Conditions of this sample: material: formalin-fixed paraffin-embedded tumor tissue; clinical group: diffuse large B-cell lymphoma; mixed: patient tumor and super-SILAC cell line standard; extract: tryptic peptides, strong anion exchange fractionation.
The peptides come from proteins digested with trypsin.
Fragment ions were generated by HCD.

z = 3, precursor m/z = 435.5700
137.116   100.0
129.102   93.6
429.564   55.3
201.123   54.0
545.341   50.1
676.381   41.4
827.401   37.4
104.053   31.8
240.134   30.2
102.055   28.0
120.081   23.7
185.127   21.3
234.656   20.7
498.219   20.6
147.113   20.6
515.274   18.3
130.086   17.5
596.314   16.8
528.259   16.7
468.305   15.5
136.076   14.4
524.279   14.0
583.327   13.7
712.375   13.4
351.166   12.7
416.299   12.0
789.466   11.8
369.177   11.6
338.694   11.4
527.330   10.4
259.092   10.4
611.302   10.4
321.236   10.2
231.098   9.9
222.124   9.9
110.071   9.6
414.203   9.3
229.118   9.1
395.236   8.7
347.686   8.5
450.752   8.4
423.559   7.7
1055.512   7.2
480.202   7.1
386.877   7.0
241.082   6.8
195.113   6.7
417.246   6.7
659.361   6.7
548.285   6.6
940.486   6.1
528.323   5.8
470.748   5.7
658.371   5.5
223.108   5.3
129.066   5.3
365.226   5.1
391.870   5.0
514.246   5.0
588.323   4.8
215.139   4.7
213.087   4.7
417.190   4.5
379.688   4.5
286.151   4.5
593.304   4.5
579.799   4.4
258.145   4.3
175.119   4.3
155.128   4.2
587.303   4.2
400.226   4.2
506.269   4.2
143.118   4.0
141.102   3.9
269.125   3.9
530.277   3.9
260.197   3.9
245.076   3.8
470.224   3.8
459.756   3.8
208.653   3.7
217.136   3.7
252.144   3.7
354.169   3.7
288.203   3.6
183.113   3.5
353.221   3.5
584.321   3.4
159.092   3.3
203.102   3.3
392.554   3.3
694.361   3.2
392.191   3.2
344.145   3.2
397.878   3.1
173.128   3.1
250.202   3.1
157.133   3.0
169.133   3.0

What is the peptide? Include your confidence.
EKEELMERLK
ID confidence: 0.99

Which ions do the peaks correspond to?
y1+ = 147.113 | y2+ = 260.197 | y3+ = 416.299 | y3++ = 208.653 | y4+ = 545.341 | y5+ = 676.381 | y5++ = 338.694 | y6+ = 789.466 | y6++ = 395.236 | y7++ = 459.756 | y8++ = 524.279 | y9++ = 588.323 | y9+++ = 392.554 | b2+ = 258.145 | b9++ = 579.799 | y1-H2O+ = 129.102 | y1-NH3+ = 130.086 | y4-H2O+ = 527.330 | y5-H2O+ = 658.371 | y5-NH3+ = 659.361 | y7-H2O++ = 450.752 | y8-H2O++ = 515.274 | b2-H2O+ = 240.134 | b3-H2O+ = 369.177 | b4-H2O+ = 498.219 | b5-H2O+ = 611.302 | b8-H2O++ = 514.246 | a1+ = 102.055 | precursor-H2O+++ = 429.564 | int. MER = 417.190 | int. LMER = 530.277 | imm(M) = 104.053